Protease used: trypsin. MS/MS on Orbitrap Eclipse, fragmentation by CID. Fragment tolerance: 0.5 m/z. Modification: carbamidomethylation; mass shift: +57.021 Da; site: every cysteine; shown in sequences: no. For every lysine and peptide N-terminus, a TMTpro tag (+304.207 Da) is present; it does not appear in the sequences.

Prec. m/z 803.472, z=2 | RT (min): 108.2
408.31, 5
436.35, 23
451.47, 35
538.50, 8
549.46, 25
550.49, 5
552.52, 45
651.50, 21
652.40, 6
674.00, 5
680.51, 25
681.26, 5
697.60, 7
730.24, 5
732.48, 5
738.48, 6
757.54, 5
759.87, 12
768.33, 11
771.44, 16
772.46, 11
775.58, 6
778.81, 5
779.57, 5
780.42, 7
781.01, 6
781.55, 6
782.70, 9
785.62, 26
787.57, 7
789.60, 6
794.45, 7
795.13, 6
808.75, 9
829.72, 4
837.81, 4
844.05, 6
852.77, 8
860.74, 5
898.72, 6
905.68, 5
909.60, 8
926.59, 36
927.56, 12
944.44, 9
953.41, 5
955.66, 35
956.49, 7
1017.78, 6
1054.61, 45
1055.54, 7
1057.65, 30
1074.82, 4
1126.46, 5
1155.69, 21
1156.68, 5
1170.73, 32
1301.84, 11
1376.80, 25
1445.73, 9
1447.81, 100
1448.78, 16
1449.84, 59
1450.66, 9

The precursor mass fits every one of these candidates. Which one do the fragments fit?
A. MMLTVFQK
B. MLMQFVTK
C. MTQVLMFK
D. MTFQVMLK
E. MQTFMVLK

Option B: MLMQFVTK.

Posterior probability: 99%
Fragment matches: a(1)+ at 408.31, b(1)+ at 436.35, y(1)+ at 451.47, b(2)+ at 549.46, b(2)+ isotope at 550.49, y(2)+ at 552.52, y(3)+ at 651.50, b(3)+ at 680.51, y(5)-NH3+ at 909.60, y(5)+ at 926.59, y(5)+ isotope at 927.56, b(5)+ at 955.66, b(5)+ isotope at 956.49, b(6)+ at 1054.61, b(6)+ isotope at 1055.54, y(6)+ at 1057.65, b(7)+ at 1155.69, b(7)+ isotope at 1156.68, y(7)+ at 1170.73